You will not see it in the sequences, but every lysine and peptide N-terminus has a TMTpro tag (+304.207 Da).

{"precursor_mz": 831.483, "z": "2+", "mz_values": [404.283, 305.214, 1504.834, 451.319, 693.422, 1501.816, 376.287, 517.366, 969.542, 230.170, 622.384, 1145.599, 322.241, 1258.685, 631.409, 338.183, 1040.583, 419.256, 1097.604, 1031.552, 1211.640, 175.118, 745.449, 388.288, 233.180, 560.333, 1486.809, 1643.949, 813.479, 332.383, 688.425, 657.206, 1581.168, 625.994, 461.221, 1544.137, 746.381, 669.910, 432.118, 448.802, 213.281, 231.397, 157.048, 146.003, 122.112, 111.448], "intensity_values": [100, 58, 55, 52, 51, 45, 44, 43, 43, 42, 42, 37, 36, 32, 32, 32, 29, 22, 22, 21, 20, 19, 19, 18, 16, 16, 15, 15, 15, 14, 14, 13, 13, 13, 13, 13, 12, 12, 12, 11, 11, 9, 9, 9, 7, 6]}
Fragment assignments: y1 (451.319) | y3 (622.384) | y4 (693.422) | y8 (1031.552) | y9 (1145.599) | y10 (1258.685) | b1 (404.283) | b2 (517.366) | b3 (631.409) | b4 (688.425) | b5 (745.449) | b7 (969.542) | b8 (1040.583) | b9 (1097.604) | b10 (1211.640) | a1 (376.287) | intact tag (305.214)
Call: VINGGSHAGNK, almost certain, 99%
PTMs: only the fixed ones | Theoretical neutral mass: 1660.9506 Da | Explained intensity: 56% | Backbone bonds with an ion: 9 of 10 | Observed mass: 1660.951 Da

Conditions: The sample was taken from Mus musculus. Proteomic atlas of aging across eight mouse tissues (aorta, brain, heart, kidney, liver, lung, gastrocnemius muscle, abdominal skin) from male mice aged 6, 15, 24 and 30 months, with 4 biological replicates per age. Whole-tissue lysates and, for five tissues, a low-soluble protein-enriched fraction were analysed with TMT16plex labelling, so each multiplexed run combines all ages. Sample details: strain: C57BL/6J; genotype: wild type; mixed in run: ages 6, 15, 24 and 30 months. Digestion protease: trypsin. The spectra were recorded on Orbitrap Fusion Lumos.